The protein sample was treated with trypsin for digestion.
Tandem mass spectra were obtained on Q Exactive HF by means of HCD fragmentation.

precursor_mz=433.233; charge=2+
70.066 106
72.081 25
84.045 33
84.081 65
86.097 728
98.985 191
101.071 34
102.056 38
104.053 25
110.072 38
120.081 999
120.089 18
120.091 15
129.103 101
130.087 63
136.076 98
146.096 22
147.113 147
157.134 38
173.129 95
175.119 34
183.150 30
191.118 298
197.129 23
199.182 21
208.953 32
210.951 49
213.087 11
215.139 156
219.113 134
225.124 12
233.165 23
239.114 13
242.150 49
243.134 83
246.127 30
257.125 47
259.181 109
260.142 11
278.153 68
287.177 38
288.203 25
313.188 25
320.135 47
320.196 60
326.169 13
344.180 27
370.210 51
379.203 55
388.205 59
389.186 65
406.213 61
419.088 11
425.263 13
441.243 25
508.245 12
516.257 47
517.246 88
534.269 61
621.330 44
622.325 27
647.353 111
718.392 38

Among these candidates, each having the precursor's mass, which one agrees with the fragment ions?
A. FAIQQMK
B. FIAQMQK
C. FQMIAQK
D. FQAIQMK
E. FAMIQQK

A

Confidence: 99%
Interpreted peaks:
| m/z | ion |
|---|---|
| 84.045 | immonium Q-NH3 |
| 84.081 | immonium K-NH3 |
| 86.097 | immonium L/I |
| 101.071 | immonium Q |
| 104.053 | immonium M |
| 120.081 | immonium F |
| 129.103 | y1-H2O |
| 130.087 | y1-NH3 |
| 147.113 | y1 |
| 191.118 | a2 |
| 219.113 | b2 |
| 242.150 | int(IQ) |
| 257.125 | int(QQ) |
| 260.142 | y2-H2O |
| 278.153 | y2 |
| 313.188 | int(AIQ) |
| 370.210 | int(IQQ) |
| 389.186 | y3-NH3 |
| 406.213 | y3 |
| 441.243 | int(AIQQ) |
| 516.257 | y4-H2O |
| 517.246 | y4-NH3 |
| 534.269 | y4 |
| 647.353 | y5 |
| 718.392 | y6 |